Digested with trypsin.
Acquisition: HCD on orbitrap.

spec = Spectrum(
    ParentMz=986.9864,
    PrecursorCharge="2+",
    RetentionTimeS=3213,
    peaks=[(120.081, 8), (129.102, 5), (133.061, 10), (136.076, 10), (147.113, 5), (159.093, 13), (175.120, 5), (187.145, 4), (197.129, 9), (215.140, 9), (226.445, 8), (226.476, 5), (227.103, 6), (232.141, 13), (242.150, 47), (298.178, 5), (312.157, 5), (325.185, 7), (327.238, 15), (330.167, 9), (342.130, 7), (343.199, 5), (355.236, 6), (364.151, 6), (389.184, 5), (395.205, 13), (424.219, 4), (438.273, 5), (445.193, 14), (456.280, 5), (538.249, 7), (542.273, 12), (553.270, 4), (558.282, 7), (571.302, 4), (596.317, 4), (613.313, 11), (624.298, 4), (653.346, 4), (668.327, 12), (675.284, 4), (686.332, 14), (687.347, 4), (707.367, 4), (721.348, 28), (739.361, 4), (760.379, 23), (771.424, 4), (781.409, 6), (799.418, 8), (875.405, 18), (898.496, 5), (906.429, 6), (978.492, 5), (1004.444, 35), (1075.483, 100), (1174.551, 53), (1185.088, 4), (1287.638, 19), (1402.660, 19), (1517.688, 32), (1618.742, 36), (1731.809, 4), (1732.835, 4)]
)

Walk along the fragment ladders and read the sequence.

Precursor (2+) at m/z 986.9864: neutral mass 1971.958 Da.

y series, C-terminal residue first, counted from water plus a proton (19.018):
y1 175.120: +156.102 = R
y2 232.141: +57.021 = G
y3 395.205: +163.064 = Y
y4 542.273: +147.068 = F
y5 613.313: +71.040 = A
y6 760.379: +147.066 = F
y7 875.405: +115.026 = D
y8 1004.444: +129.039 = E
y9 1075.483: +71.039 = A
y10 1174.551: +99.068 = V
y11 1287.638: +113.087 = L/I
y12 1402.660: +115.022 = D
y13 1517.688: +115.028 = D
y14 1618.742: +101.054 = T
y15 1731.809: +113.067 = L/I
The whole peptide (MH+) lies 241.16 above the last y ion, matching perhaps L/I + Q (order unknown)

b ladder as read from the N-terminus, with a proton (1.007) as the base:
b 242.150: +241.143 = perhaps L/I + Q (order unknown)
b 355.236: +113.086 = L/I
b 456.280: +101.044 = T
b 571.302: +115.022 = D
b 686.332: +115.030 = D
b 799.418: +113.086 = L/I
b 898.496: +99.078 = V

Putting the steps together: [gap 241.143]LTDDLVAEDFAFYGR. This is not a full sequence. Each L may be isoleucine.

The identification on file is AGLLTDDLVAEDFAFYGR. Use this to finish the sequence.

AGL weighs 241.143, for the gap of 241.143.
Whole peptide: calculated 1971.958 Da, measured 1971.958.

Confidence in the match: 99%
Assigned peaks:
m/z 120.081: imm. F
m/z 136.076: imm. Y
m/z 175.120: y(1)
m/z 187.145: internal-LT-CO
m/z 197.129: internal-LT-H2O
m/z 215.140: internal-LT
m/z 232.141: y(2)
m/z 242.150: b(3)
m/z 312.157: internal-LTD-H2O
m/z 327.238: a(4)
m/z 330.167: internal-LTD
m/z 355.236: b(4)
m/z 395.205: y(3)
m/z 438.273: b(5)-H2O
m/z 445.193: internal-LTDD
m/z 456.280: b(5)
m/z 538.249: y(9)++
m/z 542.273: y(4)
m/z 571.302: b(6)
m/z 613.313: y(5)
m/z 668.327: b(7)-H2O
m/z 686.332: b(7)
m/z 760.379: y(6)
m/z 771.424: a(8)
m/z 781.409: b(8)-H2O
m/z 799.418: b(8)
m/z 875.405: y(7)
m/z 898.496: b(9)
m/z 1004.444: y(8)
m/z 1075.483: y(9)
m/z 1174.551: y(10)
m/z 1287.638: y(11)
m/z 1402.660: y(12)
m/z 1517.688: y(13)
m/z 1618.742: y(14)
m/z 1731.809: y(15)